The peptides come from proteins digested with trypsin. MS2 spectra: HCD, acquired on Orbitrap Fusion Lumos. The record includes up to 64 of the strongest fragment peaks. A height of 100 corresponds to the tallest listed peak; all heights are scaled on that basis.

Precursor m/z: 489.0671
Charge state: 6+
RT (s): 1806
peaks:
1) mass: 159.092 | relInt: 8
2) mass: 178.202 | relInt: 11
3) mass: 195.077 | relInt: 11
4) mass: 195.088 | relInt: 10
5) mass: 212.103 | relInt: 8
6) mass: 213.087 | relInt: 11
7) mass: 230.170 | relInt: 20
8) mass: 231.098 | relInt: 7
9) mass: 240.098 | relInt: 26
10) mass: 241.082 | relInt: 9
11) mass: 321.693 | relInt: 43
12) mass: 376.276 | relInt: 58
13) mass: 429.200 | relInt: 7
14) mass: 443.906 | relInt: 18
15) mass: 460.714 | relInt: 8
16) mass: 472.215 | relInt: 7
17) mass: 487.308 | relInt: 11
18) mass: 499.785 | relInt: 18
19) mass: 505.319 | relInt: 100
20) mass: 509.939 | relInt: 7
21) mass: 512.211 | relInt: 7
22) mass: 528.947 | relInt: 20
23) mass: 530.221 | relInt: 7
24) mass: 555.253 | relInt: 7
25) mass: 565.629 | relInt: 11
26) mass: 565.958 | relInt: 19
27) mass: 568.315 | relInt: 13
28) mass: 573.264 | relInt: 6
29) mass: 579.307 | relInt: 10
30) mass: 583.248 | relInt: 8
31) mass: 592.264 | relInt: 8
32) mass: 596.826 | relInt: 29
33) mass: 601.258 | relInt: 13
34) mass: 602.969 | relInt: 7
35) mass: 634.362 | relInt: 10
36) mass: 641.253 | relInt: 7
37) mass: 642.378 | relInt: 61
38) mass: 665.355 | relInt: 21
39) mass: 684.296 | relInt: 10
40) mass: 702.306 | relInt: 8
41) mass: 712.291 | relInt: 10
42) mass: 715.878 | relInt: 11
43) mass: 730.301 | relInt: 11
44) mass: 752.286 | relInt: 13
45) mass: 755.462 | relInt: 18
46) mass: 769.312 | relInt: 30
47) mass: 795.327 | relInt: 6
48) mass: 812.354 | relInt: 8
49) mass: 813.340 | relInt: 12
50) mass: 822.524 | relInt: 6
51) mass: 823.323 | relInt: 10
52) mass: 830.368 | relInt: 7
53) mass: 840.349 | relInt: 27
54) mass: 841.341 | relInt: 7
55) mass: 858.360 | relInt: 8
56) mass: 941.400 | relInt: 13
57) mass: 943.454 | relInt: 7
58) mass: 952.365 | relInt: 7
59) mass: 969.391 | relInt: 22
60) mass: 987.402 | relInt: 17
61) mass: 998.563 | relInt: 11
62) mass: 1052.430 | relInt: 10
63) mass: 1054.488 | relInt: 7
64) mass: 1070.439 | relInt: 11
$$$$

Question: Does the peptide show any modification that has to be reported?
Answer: Yes. Modification list: a TMT 6/10/11-plex tag on K23.

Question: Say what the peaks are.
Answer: 505.32 = y2 | 642.38 = y3 | 376.28 = y1 | 321.69 = y3 2+ | 769.31 = b6-H2O | 596.83 = y8 2+ | 840.35 = b7-H2O | 240.10 = b2-H2O | 969.39 = b8-H2O | 665.36 = y9 2+ | 230.17 = tag ion | 528.95 = y12 3+ | 443.91 = y9 3+ | 499.79 = y6 2+ | 755.46 = y4 | 987.40 = b8 | 568.32 = y7 2+ | 715.88 = y10 2+ | 998.56 = y6 | 487.31 = y2-H2O | 1070.44 = b9-H2O | 213.09 = int(ET-H2O) | 195.09 = int(HG) | 241.08 = b2-NH3 | 159.09 = imm W | 858.36 = b7 | 830.37 = a7 | 472.22 = int(ERDA) | 841.34 = b7-NH3 | 231.10 = int(ET) | 509.94 = y11 3+ | 530.22 = int(EERD)

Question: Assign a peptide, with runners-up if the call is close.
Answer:
* EQEERDAETEQGPTHGHGWLHEK(+229.16) (confidence 0.99)

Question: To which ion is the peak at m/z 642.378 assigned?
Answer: The signal at m/z 642.378 is annotated y3: the last 3 residues (HEK), charge 1+.

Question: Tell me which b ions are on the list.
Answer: b7 and b8.